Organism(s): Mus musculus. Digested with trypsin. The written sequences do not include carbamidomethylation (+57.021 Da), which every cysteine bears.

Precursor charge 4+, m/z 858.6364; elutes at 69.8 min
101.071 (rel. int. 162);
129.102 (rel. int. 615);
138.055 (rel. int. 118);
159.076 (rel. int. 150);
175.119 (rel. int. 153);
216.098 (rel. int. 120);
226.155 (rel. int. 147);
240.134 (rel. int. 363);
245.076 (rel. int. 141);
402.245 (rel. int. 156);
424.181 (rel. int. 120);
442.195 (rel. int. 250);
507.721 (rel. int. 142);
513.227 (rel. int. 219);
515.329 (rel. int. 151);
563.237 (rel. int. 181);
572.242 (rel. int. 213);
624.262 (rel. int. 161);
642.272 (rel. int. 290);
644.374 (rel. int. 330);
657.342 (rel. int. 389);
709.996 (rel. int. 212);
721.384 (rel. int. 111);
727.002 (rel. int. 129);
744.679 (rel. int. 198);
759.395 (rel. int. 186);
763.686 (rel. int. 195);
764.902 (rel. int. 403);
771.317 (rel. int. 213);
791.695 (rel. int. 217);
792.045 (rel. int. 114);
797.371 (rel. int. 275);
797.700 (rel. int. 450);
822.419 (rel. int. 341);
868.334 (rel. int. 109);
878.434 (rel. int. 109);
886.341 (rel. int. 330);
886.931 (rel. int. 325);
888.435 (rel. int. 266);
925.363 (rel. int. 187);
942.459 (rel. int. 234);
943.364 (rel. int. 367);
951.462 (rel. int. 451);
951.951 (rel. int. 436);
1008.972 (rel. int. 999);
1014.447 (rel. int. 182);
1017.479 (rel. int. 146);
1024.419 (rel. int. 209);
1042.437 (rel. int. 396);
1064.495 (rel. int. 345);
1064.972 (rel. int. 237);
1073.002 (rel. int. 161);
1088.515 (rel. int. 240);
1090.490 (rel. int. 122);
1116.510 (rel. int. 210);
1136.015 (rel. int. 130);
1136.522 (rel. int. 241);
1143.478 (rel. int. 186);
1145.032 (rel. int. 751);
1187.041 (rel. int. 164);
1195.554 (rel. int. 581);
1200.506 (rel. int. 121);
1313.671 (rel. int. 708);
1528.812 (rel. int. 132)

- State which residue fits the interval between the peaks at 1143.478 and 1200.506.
  Observed difference: 57.028. Matching residue: glycine (G). Residue mass: 57.021.

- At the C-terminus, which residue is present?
  R, that is, arginine.

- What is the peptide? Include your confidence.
  (-17.03)-QKSDAEEDGVTGSQDEEDSKPKAEEDEILNR
Assignment confidence: firm, 99%

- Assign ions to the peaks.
  1008.972: y17^2+
1145.032: y20^2+
1313.671: y11
1195.554: y21^2+
951.462: y16^2+
797.700: y21^3+ isotope
764.902: y13^2+
1042.437: b10
657.342: y11^2+
943.364: b9
240.134: b2
1064.495: y18-NH3^2+
822.419: y14^2+
644.374: y5
886.341: b8
886.931: y15^2+
642.272: b6
797.371: y21^3+
888.435: y7
442.195: b4
1136.522: y20-NH3^2+
1088.515: y9
942.459: y16-H2O^2+
513.227: b5
771.317: b7
572.242: b11^2+
1116.510: y19^2+
1024.419: b10-H2O
744.679: y19^3+
763.686: y20^3+
925.363: b9-H2O
1143.478: b11
759.395: y6
563.237: b11-H2O^2+
1187.041: y21-NH3^2+
101.071: immonium Q
624.262: b6-H2O
1073.002: y18^2+
402.245: y3
175.119: y1
515.329: y4
159.076: int. TG
226.155: int. KP
1017.479: y8
245.076: int. ED
1528.812: y13
1136.015: y20-H2O^2+
1200.506: b12
216.098: int. SQ
424.181: b4-H2O
721.384: y12^2+
878.434: y15-NH3^2+
868.334: b8-H2O

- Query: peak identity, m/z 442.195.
  The signal at m/z 442.195 is annotated b4: the first 4 residues (QKSD), charge 1+.

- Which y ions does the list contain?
  y1, y3, y4, y5, y6, y7, y8, y9, y11, y12, y13, y14, y15, y16, y17, y18, y19, y20 and y21.

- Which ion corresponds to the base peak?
  That's y17^2+ at m/z 1008.972, in other words the last 17 residues (DEEDSKPKAEEDEILNR), charge 2+.

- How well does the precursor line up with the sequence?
  Error +1.0 ppm vs. calculated m/z 858.6356.